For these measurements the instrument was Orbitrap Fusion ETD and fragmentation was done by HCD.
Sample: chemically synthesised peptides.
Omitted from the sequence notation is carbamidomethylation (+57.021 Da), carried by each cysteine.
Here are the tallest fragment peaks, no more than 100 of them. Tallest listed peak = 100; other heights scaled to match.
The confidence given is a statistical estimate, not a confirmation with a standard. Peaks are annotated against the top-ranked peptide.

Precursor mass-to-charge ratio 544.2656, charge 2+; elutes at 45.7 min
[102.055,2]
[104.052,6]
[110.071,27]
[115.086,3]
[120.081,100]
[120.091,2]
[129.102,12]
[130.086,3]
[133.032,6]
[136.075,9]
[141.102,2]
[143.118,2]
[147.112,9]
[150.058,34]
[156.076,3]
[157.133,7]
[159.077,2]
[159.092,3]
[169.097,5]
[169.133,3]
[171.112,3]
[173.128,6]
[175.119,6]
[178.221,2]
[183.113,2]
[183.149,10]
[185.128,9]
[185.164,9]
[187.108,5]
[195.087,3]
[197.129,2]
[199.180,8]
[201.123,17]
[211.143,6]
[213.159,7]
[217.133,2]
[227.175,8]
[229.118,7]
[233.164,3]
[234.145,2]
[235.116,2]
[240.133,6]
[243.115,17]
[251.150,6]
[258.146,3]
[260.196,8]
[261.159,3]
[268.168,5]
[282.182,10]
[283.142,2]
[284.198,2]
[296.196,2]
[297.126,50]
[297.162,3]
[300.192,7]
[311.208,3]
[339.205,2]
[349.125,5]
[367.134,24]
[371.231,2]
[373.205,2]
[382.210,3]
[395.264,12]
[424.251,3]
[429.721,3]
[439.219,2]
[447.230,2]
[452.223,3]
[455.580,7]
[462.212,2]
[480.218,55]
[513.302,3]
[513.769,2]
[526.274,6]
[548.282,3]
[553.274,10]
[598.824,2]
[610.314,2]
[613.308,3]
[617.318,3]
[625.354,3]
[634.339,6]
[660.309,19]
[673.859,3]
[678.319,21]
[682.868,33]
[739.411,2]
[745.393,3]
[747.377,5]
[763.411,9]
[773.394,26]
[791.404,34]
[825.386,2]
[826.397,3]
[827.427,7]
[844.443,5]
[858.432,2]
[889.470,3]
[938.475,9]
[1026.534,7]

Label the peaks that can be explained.
150.058 is y1 +M; 297.126 is y2 +F; 367.134 is b3 +NDH; 480.218 is b4 +L; 678.319 is b6 +PT; 791.404 is b7 +I; 938.475 is b8 +F; 349.125 is b3-H2O; 462.212 is b4-H2O; 660.309 is b6-H2O; 773.394 is b7-H2O; 452.223 is a4; 763.411 is a7; 183.149 is internal-LP-CO; 211.143 is internal-LP; 233.164 is internal-IF-CO; 251.150 is internal-HL; 261.159 is internal-IF; 104.052 is imm M; 110.071 is imm H; 120.081 is imm F

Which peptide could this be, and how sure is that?
NDHLPTIFM (99%)

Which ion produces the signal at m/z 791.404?
m/z 791.404 = b7; the first 7 residues (NDHLPTI), charge 1+.

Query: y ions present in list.
y1 and y2.